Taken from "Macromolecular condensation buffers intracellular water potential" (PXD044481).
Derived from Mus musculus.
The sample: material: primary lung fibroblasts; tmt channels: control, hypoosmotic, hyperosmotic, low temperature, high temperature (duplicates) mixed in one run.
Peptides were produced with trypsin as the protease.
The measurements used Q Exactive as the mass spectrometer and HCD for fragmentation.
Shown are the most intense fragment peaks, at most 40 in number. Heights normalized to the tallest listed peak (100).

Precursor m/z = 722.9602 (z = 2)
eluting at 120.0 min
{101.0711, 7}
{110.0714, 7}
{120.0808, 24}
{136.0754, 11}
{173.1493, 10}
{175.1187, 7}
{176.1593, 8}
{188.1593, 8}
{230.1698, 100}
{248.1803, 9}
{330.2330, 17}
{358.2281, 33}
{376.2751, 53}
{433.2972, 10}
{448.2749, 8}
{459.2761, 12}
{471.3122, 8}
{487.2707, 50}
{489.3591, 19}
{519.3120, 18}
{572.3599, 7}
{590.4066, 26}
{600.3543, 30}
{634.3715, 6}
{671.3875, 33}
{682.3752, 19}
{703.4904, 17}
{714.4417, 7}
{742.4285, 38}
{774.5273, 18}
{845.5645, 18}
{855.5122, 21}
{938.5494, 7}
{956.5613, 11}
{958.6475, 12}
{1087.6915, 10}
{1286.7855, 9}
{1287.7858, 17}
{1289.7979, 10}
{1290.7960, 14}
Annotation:
376.2751 → y1
489.3591 → y2
590.4066 → y3
703.4904 → y4
774.5273 → y5
845.5645 → y6
958.6475 → y7
1087.6915 → y8
358.2281 → b1
487.2707 → b2
600.3543 → b3
671.3875 → b4
742.4285 → b5
855.5122 → b6
956.5613 → b7
471.3122 → y7-17(2+)
938.5494 → b7-18
330.2330 → a1
459.2761 → a2
572.3599 → a3
714.4417 → p-17(2+)
101.0711 → imm Q
230.1698 → tag ion
Best match: (+229.16)-QELAALTLK(+229.16)
Probability: 0.99
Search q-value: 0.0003 | Protein: SUN domain-containing protein 2 (Sun2, Q8BJS4) | Protein positions: 437-445